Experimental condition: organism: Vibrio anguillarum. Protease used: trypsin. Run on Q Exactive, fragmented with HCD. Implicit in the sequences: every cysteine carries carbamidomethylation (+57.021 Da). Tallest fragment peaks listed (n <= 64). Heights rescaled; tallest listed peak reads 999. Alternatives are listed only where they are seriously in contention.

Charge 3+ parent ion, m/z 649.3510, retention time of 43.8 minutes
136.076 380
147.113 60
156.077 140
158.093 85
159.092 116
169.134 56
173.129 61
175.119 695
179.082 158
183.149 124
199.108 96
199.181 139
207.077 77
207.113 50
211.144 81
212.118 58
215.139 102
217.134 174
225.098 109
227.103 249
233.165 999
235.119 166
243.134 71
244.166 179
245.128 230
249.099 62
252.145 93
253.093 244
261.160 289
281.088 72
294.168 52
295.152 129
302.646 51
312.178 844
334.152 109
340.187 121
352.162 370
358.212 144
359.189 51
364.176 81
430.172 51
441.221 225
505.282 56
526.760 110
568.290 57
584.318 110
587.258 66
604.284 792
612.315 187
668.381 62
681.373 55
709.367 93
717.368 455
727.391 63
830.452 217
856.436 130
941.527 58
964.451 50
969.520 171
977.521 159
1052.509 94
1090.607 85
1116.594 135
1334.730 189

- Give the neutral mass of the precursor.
  The m/z less the proton mass (1.00728), all multiplied by 3, is 1945.031 Da.

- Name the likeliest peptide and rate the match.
  1. FIVDHPFLFLIYEHR, confident

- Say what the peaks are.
  175.119  y1 +R
312.178  y2 +H
441.221  y3 +E
604.284  y4 +Y
302.646  y4++
717.368  y5 +I
359.189  y5++
830.452  y6 +L
977.521  y7 +F
1090.607  y8 +L
1334.730  y10 +PF
261.160  b2 +FI
612.315  b5 +VDH
709.367  b6 +P
856.436  b7 +F
969.520  b8 +L
1116.594  b9 +F
158.093  y1-NH3
294.168  y2-H2O
295.152  y2-NH3
587.258  y4-NH3
727.391  y11-H2O++
233.165  a2
584.318  a5
681.373  a6
941.527  a8
217.134  PF-CO internal
225.098  DH-CO internal
235.119  HP internal
245.128  PF internal
253.093  DH internal
352.162  VDH internal
358.212  PFL internal
430.172  YEH internal
505.282  PFLF internal
136.076  Y immonium

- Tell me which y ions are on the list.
  y1, y2, y3, y4, y5, y6, y7, y8 and y10.